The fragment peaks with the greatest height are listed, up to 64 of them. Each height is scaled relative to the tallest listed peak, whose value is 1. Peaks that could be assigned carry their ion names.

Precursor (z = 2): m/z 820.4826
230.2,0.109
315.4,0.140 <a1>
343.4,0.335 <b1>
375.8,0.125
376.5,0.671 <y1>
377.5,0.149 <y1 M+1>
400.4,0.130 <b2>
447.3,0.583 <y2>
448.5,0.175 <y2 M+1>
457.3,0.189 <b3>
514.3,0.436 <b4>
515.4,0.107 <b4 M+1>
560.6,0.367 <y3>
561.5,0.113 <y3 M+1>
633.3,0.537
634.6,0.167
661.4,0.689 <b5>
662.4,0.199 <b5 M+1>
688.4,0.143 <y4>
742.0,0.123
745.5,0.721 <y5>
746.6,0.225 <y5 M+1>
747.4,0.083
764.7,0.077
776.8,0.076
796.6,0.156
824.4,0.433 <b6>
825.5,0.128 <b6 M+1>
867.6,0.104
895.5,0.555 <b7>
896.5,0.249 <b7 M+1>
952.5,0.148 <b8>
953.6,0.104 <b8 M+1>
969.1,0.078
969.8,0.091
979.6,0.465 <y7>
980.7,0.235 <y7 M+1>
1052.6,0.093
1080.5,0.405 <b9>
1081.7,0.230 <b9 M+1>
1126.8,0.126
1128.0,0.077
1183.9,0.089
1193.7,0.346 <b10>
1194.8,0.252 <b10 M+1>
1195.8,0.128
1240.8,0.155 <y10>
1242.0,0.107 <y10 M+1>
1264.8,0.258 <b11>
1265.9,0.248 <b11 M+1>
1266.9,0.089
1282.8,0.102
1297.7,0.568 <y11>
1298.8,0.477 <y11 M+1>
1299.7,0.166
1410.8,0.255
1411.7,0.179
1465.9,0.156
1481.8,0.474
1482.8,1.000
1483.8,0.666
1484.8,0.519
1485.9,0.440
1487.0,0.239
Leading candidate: [+229.1629]-LGGGFYAGQLAK[+229.1629]
Estimated confidence: 99%
Runners-up: -
Mods: a TMT 6/10/11-plex tag on the N-terminus and a TMT 6/10/11-plex tag on K12
Formula: C71[13C]8H124N16[15N]2O19
Calculated mass: 1638.9499 Da
Precursor mass error: +0.4 ppm
Share of listed intensity explained: 62%
Cleavages seen: 11 of 11
Order not shown by the fragments: none

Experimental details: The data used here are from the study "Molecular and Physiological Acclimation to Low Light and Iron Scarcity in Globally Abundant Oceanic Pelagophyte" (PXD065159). organism=Pelagomonas calceolata. Cell pellets lysed, proteins reduced, alkylated, trypsin digested, C18 desalted, TMT10plex labelled with pooled reference channels, five sets fractionated by high-pH C18 and analysed on an LTQ Orbitrap Velos. Sample conditions: strain: CCMP1756; material: cells; medium: Aquil synthetic seawater; mixed conditions: iron replete, deplete and resupply at high and low light, day and night, plus pooled reference; fraction: 9. The peptides result from digestion with trypsin. The spectra come from LTQ Orbitrap Velos, and fragmentation was by CID. Low-resolution MS/MS; allow 0.5 m/z on fragment masses.